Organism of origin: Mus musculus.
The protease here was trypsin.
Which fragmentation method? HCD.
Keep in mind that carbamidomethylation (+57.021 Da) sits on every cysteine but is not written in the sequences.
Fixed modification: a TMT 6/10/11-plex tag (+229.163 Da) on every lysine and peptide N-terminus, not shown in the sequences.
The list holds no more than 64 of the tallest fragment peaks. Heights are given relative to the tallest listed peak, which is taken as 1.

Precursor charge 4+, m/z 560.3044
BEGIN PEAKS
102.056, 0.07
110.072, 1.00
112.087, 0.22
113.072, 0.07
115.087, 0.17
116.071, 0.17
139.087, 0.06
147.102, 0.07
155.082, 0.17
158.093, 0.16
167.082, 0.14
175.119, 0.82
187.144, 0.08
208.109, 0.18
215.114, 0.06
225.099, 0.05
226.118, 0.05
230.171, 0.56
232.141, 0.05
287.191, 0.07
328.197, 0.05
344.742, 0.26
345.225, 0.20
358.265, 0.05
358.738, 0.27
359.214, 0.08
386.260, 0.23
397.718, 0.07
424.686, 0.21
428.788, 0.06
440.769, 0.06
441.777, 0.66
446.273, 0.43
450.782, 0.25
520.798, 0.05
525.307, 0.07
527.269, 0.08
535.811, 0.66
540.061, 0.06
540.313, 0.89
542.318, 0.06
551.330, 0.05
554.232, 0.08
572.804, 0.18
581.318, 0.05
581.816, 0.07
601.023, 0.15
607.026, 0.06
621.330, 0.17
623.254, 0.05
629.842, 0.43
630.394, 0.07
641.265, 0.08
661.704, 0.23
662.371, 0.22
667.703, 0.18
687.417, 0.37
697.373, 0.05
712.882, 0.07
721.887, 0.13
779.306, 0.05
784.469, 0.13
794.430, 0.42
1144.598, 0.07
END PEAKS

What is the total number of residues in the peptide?
Residue count: 16.

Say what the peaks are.
175.119: y1, 527.269: y4, 697.373: y6, 794.430: y7, 397.718: y7++, 581.318: y11++, 629.842: y12++, 359.214: b1, 358.738: b2++, 158.093: y1-NH3, 1144.598: y11-NH3, 572.804: y11-NH3++, 621.330: y12-NH3++, 712.882: y14-H3PO4++, 441.777: b4-H3PO4++, 535.811: precursor-H3PO4++++, 155.082: internal PG, 102.056: Imm-E, 110.072: Imm-H, 112.087: Imm-R-NH3, 230.171: tag ion, 581.816: y11++ M+1

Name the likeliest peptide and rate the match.
- EKPS[Phospho]PPGGRPGLSQHR, 0.99

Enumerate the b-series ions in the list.
b1 and b2.

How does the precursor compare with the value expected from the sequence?
Since the calculated m/z is 560.3032, the error works out to +2.2 ppm.